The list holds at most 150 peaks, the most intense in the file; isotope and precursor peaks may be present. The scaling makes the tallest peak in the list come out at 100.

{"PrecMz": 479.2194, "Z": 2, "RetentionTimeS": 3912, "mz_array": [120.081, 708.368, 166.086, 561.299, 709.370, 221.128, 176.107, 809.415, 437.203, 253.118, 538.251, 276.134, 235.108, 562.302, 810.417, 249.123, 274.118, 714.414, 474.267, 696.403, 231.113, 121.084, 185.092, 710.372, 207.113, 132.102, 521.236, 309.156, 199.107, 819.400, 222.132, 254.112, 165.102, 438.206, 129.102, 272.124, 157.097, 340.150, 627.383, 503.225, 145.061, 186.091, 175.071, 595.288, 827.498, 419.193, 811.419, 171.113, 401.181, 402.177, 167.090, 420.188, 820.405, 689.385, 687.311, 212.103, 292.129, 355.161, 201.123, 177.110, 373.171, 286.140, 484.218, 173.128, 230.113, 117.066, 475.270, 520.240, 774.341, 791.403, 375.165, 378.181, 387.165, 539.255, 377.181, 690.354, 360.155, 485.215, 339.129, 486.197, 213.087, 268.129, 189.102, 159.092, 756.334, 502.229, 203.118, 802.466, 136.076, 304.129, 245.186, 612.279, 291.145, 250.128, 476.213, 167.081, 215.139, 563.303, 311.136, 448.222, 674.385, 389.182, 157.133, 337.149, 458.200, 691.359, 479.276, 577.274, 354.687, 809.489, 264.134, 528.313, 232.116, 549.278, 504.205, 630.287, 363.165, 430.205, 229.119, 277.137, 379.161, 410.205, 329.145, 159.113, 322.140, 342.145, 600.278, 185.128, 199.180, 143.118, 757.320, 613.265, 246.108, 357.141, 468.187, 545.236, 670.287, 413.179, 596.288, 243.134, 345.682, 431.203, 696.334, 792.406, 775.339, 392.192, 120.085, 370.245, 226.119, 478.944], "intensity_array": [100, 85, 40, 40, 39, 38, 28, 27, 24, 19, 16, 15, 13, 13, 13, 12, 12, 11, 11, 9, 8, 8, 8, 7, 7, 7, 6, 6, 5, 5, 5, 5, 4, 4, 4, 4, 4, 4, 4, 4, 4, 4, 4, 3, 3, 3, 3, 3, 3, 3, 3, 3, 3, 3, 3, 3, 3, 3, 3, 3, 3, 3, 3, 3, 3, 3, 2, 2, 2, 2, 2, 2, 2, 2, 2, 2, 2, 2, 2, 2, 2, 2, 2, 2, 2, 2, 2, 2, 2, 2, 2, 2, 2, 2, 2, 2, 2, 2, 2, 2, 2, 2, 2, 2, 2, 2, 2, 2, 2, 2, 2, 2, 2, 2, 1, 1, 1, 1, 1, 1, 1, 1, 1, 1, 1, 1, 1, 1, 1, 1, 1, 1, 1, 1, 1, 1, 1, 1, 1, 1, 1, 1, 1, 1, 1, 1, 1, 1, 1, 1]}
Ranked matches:
1. GSFQTPSSF (confidence 99%)
Formula: C43H60N10O15
Intensity explained: 35%
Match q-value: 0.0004
Source protein: Aryl hydrocarbon receptor nuclear translocator (ARNT, P27540)
Precursor neutral mass: 956.424 Da
Residues whose order the peaks leave open: G1-S2
Ion assignments: {"117.066": "a2", "120.081": "F immonium", "121.084": "F immonium M+1", "145.061": "b2", "166.086": "y1", "167.090": "y1 M+1", "235.108": "y2-H2O", "253.118": "y2", "254.112": "int PSS-H2O", "264.134": "a3", "268.129": "int TPS-H2O", "272.124": "int PSS", "274.118": "b3-H2O", "286.140": "int TPS", "292.129": "b3", "322.140": "y3-H2O", "340.150": "y3", "363.165": "int SFQ", "373.171": "int TPSS", "377.181": "int FQT", "392.192": "a4", "402.177": "b4-H2O", "419.193": "y4-H2O", "420.188": "b4", "437.203": "y4", "438.206": "y4 M+1", "503.225": "b5-H2O", "504.205": "b5-NH3", "520.240": "y5-H2O", "521.236": "b5", "538.251": "y5", "539.255": "y5 M+1", "600.278": "b6-H2O", "687.311": "b7-H2O", "774.341": "b8-H2O", "775.339": "b8-H2O M+1"}

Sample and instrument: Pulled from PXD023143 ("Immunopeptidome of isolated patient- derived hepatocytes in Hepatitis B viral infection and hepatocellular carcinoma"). Organism: Homo sapiens. Was there a digestion step? No, the peptides were measured without protease treatment. Measured on Orbitrap Fusion Lumos (HCD).